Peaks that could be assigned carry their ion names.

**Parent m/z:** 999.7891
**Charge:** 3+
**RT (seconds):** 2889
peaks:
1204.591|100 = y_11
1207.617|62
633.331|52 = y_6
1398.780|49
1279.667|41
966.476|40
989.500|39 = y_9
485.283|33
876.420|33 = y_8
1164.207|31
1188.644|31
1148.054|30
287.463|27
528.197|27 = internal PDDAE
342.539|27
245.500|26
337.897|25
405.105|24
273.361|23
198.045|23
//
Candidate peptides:
- GFGFVEMPDDAEANEAISQLNESSLNGR | 0.60
- anything else | 0.40

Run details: The sample was prepared from Chlorobaculum tepidum TLS. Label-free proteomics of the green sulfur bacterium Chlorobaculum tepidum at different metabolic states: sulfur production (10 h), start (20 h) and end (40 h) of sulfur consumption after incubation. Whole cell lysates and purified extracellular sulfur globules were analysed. Sample conditions: material: extracellular sulfur globules; time: 40 hours post incubation. The digestion used trypsin. The data were collected using HCD fragmentation.